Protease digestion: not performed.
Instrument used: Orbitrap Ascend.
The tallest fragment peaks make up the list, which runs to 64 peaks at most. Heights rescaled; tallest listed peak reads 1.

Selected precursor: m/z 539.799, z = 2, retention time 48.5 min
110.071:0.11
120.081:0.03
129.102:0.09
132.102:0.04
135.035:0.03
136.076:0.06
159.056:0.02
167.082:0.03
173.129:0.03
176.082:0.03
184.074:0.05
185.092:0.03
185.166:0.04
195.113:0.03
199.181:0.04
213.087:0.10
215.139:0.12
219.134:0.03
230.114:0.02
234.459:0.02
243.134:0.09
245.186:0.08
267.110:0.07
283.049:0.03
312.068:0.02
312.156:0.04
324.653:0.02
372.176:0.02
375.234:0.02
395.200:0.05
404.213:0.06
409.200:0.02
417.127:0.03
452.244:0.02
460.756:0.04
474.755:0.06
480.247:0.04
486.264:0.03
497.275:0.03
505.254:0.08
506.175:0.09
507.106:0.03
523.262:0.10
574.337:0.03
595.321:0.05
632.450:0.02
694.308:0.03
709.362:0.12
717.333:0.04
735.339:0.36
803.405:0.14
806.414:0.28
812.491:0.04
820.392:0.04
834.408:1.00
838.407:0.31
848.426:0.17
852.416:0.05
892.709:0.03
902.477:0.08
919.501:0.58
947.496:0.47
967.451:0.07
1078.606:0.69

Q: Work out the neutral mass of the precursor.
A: Applying (m/z − 1.00728) × 2 yields 1077.583 Da.

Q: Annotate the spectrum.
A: 834.408 (b7); 919.501 (a8); 947.496 (b8); 735.339 (b6); 806.414 (a7); 110.071 (H immonium); 523.262 (b4); 245.186 (y2); 505.254 (b4-H2O); 267.110 (b2); 395.200 (b3); 717.333 (b6-H2O); 132.102 (y1); 312.156 (int. PDV); 812.491 (y7); 409.200 (b7-NH3^2)

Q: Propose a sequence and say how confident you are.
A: HEKQPDVIL
Estimated probability: 0.99
Competing matches: n/a

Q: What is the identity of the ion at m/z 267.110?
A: At m/z 267.110 the ion is b2, which denotes the first 2 residues (HE), charge 1+.